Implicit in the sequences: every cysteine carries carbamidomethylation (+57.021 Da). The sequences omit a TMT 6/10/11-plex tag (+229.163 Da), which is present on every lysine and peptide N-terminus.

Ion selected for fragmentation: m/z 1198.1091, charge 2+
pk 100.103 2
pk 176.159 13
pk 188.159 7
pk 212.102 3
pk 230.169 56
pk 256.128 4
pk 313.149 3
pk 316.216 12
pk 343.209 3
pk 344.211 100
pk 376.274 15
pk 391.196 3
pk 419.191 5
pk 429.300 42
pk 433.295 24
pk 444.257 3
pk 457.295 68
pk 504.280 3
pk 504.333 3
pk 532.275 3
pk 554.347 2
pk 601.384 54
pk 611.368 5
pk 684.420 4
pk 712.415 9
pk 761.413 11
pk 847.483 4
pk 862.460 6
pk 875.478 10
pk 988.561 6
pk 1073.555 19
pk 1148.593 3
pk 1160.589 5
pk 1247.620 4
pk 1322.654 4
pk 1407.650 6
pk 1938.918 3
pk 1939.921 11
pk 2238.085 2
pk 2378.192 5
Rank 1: NLPGTYICSSPNTCPAGK [very high, 99%]
Elemental formula: C97[13C]8H169N25[15N]2O32S2
Matched intensity: 91%
Bond coverage: 16 of 17
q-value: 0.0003
Protein: EGF-like domain-containing protein (NEMVEDRAFT_v1g182469, A7RVN4)
Species: Nematostella vectensis
Order not fixed by the main ion series: P11-N12
Annotation:
mz,ion
376.274,y1
433.295,y2
504.333,y3
601.384,y4
761.413,y5
862.460,y6
1073.555,y8
1160.589,y9
1247.620,y10
1407.650,y11
1938.918,y16
344.211,b1
457.295,b2
554.347,b3
611.368,b4
712.415,b5
875.478,b6
988.561,b7
1148.593,b8
1322.654,b10
316.216,a1
429.300,a2
684.420,a5
847.483,a6
212.102,internal PN
256.128,internal PGT
313.149,internal PNT
419.191,internal PGTY
532.275,internal PGTYI
230.169,whole tag

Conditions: The sample comes from Nematostella vectensis. Sample conditions: material: decellularized mesoglea (extracellular matrix). Digestion enzyme: trypsin. What were the spectra measured on? Q Exactive.